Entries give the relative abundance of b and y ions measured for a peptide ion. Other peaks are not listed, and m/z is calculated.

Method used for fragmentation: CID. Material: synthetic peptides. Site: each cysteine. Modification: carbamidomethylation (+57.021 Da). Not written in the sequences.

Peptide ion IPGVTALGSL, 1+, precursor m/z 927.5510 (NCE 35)
367.23 8 b4
389.24 2 y4
460.28 3 y5
468.28 13 b5
539.32 87 b6
561.32 15 y6
652.40 88 b7
660.39 2 y7
709.42 45 b8
717.41 17 y8
796.46 100 b9
814.47 69 y9

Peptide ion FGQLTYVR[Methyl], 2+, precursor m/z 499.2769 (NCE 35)
189.13 12 y1
205.10 7 b2
276.66 2 y4++
288.20 19 y2
333.16 45 b3
397.23 30 y6++
425.74 3 y7++
446.24 40 b4
451.27 54 y3
547.29 16 b5
552.31 100 y4
665.40 81 y5
710.35 6 b6
793.46 11 y6
809.42 7 b7
850.48 10 y7

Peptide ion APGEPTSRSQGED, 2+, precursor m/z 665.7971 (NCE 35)
226.12 2 b3
355.16 26 b4
488.72 16 y9++
506.25 20 b10++
535.20 4 y5
553.26 1 b6
581.75 4 y11++
599.28 31 b12++
630.28 39 y12++
640.29 1 b7
691.30 2 y6
778.33 4 y7
796.39 3 b8
879.38 3 y8
883.43 2 b9
976.43 100 y9
1011.49 4 b10
1068.51 1 b11
1105.48 2 y10
1162.50 9 y11

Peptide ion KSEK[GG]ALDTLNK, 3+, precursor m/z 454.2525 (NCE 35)
147.11 1 y1
216.13 3 b2
261.16 4 y2
294.16 8 b4++
295.66 2 y5++
329.68 16 b5++
345.18 11 b3
352.20 12 y6++
374.24 10 y3
386.22 64 b6++
387.72 3 y7++
443.74 24 b7++
475.29 23 y4
494.26 5 b8++
508.79 4 y8++
550.80 5 b9++
573.31 6 y9++
587.31 9 b4
590.31 100 y5
607.82 5 b10++
616.83 26 y10++
658.35 17 b5
703.40 23 y6
771.44 3 b6
774.44 5 y7

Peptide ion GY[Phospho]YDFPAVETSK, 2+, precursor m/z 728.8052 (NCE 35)
234.14 4 y2
301.06 42 b2
335.19 22 y3
366.20 2 y7++
464.12 89 b3
497.25 2 y9++
563.30 61 y5
578.78 2 y10++
579.15 71 b4
634.34 22 y6
700.29 49 y11++
823.27 9 b6
878.46 66 y8
894.31 12 b7
993.38 100 b8
1122.42 17 b9
1156.55 48 y10
1223.47 8 b10
1310.50 5 b11

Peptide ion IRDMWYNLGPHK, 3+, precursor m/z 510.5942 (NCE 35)
147.11 2 y1
219.63 3 y4++
270.19 3 b2
276.17 8 y5++
284.17 12 y2
333.19 14 y6++
351.67 13 b5++
381.22 18 y3
385.22 13 b3
414.72 26 y7++
433.20 27 b6++
438.25 100 y4
490.23 34 b7++
516.26 21 b4
546.77 14 b8++
551.33 51 y5
573.28 10 y9++
575.28 18 b9++
623.81 4 b10++
630.80 7 y10++
665.37 79 y6
692.33 61 b11++
702.34 88 b5
708.85 2 y11++
828.44 18 y7
865.40 29 b6
979.45 29 b7
1092.53 1 b8
1149.55 1 b9

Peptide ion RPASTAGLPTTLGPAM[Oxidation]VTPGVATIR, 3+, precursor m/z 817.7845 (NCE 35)
288.20 2 y2
325.20 1 b3
357.22 3 y7++
389.25 7 y3
407.74 6 y8++
460.29 24 y4
476.76 2 b10++
513.28 4 b5
527.29 7 b11++
530.79 2 y10++
559.36 4 y5
566.31 3 y11++
584.32 16 b6
612.34 16 b13++
614.84 100 y12++
616.38 23 y6
641.34 3 b7
643.35 87 y13++
660.87 6 b14++
696.39 19 b15++
699.89 11 y14++
713.43 98 y7
750.42 8 y15++
754.42 45 b8
769.90 21 b16++
800.94 6 y16++
849.47 41 y17++
851.47 7 b9
869.96 61 b18++
906.01 3 y18++
913.55 38 y9
918.49 2 b19++
934.52 9 y19++
947.00 2 b20++
952.52 5 b10
970.04 4 y20++
996.53 24 b21++
1032.05 14 b22++
1053.57 9 b11
1060.58 16 y10
1064.08 2 y22++
1082.58 6 b23++
1131.62 4 y11
1139.12 11 b24++
1166.65 55 b12
1223.67 59 b13
1228.67 27 y12
1285.69 30 y13
1391.76 1 b15
1398.78 4 y14

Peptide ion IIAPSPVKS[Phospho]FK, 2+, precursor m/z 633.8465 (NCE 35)
227.18 33 b2
294.18 20 y2
298.21 26 b3
344.68 6 y5++
393.20 7 y6++
395.27 4 b4
436.72 44 y7++
461.18 8 y3
482.30 6 b5
485.24 66 y8++
487.26 10 b9++
520.76 100 y9++
560.79 9 b10++
577.30 33 y10++
579.35 20 b6
589.27 17 y4
678.42 4 b7
688.34 4 y5
785.40 10 y6
806.51 15 b8
872.43 17 y7
969.48 47 y8
973.51 2 b9
1040.52 28 y9
1120.58 3 b10

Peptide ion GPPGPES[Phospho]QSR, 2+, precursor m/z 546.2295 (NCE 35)
155.08 4 b2
175.12 3 y1
252.13 8 b3
262.15 6 y2
309.16 20 b4
343.63 5 y5++
390.21 11 y3
392.16 3 y6++
406.21 2 b5
420.67 97 y7++
469.19 96 y8++
517.72 23 y9++
535.25 19 b6
557.21 9 y4
686.25 7 y5
702.25 2 b7
783.30 26 y6
830.31 2 b8
840.32 54 y7
917.34 2 b9
937.38 100 y8

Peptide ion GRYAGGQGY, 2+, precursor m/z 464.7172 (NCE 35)
182.08 41 y1
214.13 4 b2
239.10 66 y2
345.67 4 b7++
367.16 6 y3
374.18 20 b8++
377.19 5 b3
424.18 6 y4
448.23 34 b4
481.20 14 y5
505.25 15 b5
552.24 3 y6
562.27 15 b6
690.33 100 b7
715.30 6 y7
747.35 57 b8

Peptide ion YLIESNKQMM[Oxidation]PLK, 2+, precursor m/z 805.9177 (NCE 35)
277.15 29 b2
357.25 36 y3
390.24 7 b3
504.29 7 y4
519.28 7 b4
546.78 7 y9++
611.30 29 y10++
635.33 43 y5
667.84 100 y11++
720.36 7 b6
724.39 21 y12++
763.38 36 y6
848.45 7 b7
891.48 21 y7
976.51 14 b8
1005.52 21 y8
1092.55 57 y9
1107.55 14 b9
1221.60 43 y10
1254.59 50 b10
1334.68 14 y11
1464.72 7 b12

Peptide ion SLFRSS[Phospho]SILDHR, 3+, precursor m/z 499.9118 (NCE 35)
156.59 5 y2++
175.12 6 y1
201.12 13 b2
214.11 3 y3++
270.65 16 y4++
296.17 3 b5++
312.18 33 y2
327.19 4 y5++
348.19 2 b3
370.71 10 y6++
379.67 4 b6++
423.18 2 b7++
427.20 27 y3
454.21 5 y7++
479.72 4 b8++
504.29 1 b4
536.27 5 b9++
540.29 30 y4
575.77 8 y9++
591.32 10 b5
593.78 3 b10++
649.31 100 y10++
653.37 3 y5
662.31 2 b11++
705.85 4 y11++
740.40 2 y6
758.32 3 b6
845.36 2 b7
958.44 5 b8